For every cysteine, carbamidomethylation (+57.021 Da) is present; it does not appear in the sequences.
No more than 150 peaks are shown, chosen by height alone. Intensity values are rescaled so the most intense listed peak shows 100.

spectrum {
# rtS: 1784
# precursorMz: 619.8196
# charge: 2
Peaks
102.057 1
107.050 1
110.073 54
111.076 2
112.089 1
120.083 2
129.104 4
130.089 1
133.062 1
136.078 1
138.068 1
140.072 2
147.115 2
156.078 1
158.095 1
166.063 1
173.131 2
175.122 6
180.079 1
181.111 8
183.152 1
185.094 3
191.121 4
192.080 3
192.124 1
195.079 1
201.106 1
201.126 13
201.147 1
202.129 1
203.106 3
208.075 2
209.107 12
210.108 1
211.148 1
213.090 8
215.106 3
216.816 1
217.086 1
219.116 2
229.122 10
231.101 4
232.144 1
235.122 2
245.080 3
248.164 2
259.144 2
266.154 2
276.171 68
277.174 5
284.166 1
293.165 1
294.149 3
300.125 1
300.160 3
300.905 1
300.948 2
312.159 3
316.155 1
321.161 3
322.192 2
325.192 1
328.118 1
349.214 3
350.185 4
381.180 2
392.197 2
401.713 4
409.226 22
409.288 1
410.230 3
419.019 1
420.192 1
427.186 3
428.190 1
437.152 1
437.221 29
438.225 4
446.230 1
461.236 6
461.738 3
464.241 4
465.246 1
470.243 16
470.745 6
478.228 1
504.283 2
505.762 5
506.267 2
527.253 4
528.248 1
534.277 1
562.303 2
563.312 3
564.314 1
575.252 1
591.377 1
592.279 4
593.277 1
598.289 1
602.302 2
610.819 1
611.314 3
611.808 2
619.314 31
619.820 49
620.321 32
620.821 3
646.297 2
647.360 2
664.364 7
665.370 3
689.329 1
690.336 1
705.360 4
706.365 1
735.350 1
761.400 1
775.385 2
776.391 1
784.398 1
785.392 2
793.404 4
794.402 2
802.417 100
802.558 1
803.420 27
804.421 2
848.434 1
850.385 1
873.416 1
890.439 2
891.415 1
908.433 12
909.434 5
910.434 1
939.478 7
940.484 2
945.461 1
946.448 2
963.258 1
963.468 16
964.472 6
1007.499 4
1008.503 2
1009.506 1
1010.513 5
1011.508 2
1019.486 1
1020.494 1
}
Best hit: DIAHPINSDTR
Est. probability: 99%
Alternative assignments: none found
Modified residues: none
Elemental formula: C51H83N17O19
Error: +15.8 ppm
Intensity explained: 73%
Bond coverage: 10 of 10
From protein: Putative septation protein SpoVG (spoVG, A0A2X0PUR9)
Protein's organism: Brochothrix thermosphacta
Precursor neutral mass: 1237.625 Da
Residues whose order the peaks leave open: none
Annotated peaks: 110.073 (immonium H), 111.076 (immonium H isotope), 112.089 (immonium R-NH3), 158.095 (y1-NH3), 175.122 (y1), 181.111 (AH-CO internal), 183.152 (PI-CO internal), 201.126 (a2), 202.129 (a2 isotope), 209.107 (AH internal), 210.108 (AH internal isotope), 211.148 (PI internal), 217.086 (DT internal), 229.122 (b2), 235.122 (HP internal), 259.144 (y2-NH3), 276.171 (y2), 277.174 (y2 isotope), 300.160 (b3), 322.192 (IAH internal), 325.192 (PIN internal), 401.713 (y7²⁺), 409.226 (a4), 410.230 (a4 isotope), 437.221 (b4), 438.225 (b4 isotope), 461.236 (y8-H2O²⁺), 461.738 (y8-H2O²⁺ isotope), 470.243 (y8²⁺), 470.745 (y8²⁺ isotope), 478.228 (y4), 505.762 (y9²⁺), 506.267 (y9²⁺ isotope), 527.253 (PINSD internal), 534.277 (b5), 562.303 (y10²⁺), 575.252 (y5-NH3), 592.279 (y5), 593.277 (y5 isotope), 610.819 (precursor-H2O²⁺), 619.820 (precursor²⁺), 620.321 (precursor²⁺ isotope), 620.821 (precursor²⁺ 2nd isotope), 647.360 (b6), 705.360 (y6), 706.365 (y6 isotope), 761.400 (b7), 784.398 (y7-H2O), 785.392 (y7-NH3), 802.417 (y7), 803.420 (y7 isotope), 804.421 (y7 2nd isotope), 848.434 (b8), 939.478 (y8), 940.484 (y8 isotope), 945.461 (b9-H2O), 946.448 (b9-NH3), 963.468 (b9), 964.472 (b9 isotope), 1010.513 (y9), 1011.508 (y9 isotope)
Likely co-fragmented peptide: ETVDETVDTTK/2 at m/z 619.30, with 147.115 (y1), 231.101 (b2), 248.164 (y2), 349.214 (y3), 464.241 (y4), 563.312 (y5), 664.364 (y6), 793.404 (y7), 908.433 (y8), 1007.499 (y9)

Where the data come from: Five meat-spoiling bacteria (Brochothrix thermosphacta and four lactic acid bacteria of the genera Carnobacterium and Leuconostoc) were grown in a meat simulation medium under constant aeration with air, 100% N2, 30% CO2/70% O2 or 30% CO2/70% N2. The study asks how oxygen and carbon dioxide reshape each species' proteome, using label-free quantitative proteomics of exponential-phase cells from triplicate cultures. Digestion of the proteins employed trypsin. Mass spectrometer Q Exactive HF-X, fragmentation HCD.